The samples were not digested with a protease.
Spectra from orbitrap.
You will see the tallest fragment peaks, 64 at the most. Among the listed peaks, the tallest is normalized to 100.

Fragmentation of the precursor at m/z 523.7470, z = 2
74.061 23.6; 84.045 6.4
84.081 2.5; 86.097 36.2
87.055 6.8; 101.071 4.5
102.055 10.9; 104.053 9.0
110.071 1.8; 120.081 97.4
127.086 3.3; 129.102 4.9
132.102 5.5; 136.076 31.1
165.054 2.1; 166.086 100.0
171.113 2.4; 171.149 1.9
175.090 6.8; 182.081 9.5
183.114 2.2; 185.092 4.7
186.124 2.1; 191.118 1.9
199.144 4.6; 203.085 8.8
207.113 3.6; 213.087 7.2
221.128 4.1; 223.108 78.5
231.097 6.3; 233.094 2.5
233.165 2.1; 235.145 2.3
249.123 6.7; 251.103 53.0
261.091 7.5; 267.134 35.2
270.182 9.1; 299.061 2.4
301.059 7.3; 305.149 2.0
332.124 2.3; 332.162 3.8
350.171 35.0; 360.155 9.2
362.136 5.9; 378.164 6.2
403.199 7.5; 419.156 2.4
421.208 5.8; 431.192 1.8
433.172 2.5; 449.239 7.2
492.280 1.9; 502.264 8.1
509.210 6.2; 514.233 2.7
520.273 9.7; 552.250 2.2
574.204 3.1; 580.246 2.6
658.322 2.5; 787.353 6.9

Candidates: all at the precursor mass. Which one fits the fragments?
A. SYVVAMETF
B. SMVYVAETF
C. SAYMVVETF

Pick A, SYVVAMETF.

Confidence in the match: 0.99
Peak labels: 166.086: y1, 267.134: y2, 251.103: b2, 350.171: b3, 449.239: b4, 520.273: b5, 249.123: y2-18, 378.164: y3-18, 509.210: y4-18, 580.246: y5-18, 233.094: b2-18, 332.162: b3-18, 502.264: b5-18, 223.108: a2, 492.280: a5, 171.113: internal VA, 171.149: internal VV-28, 175.090: internal AM-28, 199.144: internal VV, 203.085: internal AM, 213.087: internal ET-18, 231.097: internal ET, 261.091: internal ME, 270.182: internal VVA, 362.136: internal MET, 431.192: internal VAME, 433.172: internal AMET, 74.061: imm(T), 84.045: imm(E-18), 102.055: imm(E), 104.053: imm(M), 120.081: imm(F), 136.076: imm(Y)